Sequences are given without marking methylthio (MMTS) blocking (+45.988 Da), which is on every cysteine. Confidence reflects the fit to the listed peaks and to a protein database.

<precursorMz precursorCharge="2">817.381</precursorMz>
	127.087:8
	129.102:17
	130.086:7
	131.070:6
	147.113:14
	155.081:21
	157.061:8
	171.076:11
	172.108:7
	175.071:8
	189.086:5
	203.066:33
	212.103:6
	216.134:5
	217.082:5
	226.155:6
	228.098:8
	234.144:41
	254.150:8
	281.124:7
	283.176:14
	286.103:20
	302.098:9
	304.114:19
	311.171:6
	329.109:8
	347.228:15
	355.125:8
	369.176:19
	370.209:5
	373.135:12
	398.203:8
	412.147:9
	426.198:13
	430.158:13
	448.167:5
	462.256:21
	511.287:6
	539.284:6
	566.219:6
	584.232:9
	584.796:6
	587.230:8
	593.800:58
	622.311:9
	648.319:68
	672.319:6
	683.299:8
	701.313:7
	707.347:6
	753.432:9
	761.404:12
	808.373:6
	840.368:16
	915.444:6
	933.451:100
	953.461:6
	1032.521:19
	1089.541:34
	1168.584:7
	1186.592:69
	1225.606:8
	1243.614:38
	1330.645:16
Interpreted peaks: 147.113 = y1, 234.144 = y2, 347.228 = y3, 462.256 = y4, 648.319 = y6, 761.404 = y7, 933.451 = y9, 1032.521 = y10, 1089.541 = y11, 1186.592 = y12, 593.800 = y12(2+), 1243.614 = y13, 622.311 = y13(2+), 1330.645 = y14, 203.066 = b2, 304.114 = b3, 448.167 = b5, 701.313 = b8, 129.102 = y1-18, 130.086 = y1-17, 216.134 = y2-18, 915.444 = y9-18, 1168.584 = y12-18, 584.796 = y12-18(2+), 1225.606 = y13-18, 707.347 = y15-18(2+), 286.103 = b3-18, 373.135 = b4-18, 430.158 = b5-18, 584.232 = b7-18, 683.299 = b8-18, 175.071 = a2, 808.373 = precursor-18(2+), 127.087 = int GP-28, 155.081 = int GP, 171.076 = int TS-18, 189.086 = int TS, 212.103 = int GPG, 217.082 = int DT, 254.150 = int PGV, 302.098 = int GED, 311.171 = int GPGV, 369.176 = int PGVD, 426.198 = int PGVDG, 539.284 = int PGVDGI
Top candidate: SDTSGPGVDGIGEDISK
Certainty: 0.98
Chemical formula: C66H108N18O30
Explained intensity: 85%
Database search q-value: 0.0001
Precursor neutral mass: 1632.747 Da
Stretches of unproven order: S1-D2, D9-G10, G12-E13

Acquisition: Species: Marchantia polymorpha. Digested with trypsin. Fragmentation: HCD; instrument: Orbitrap Exploris 480.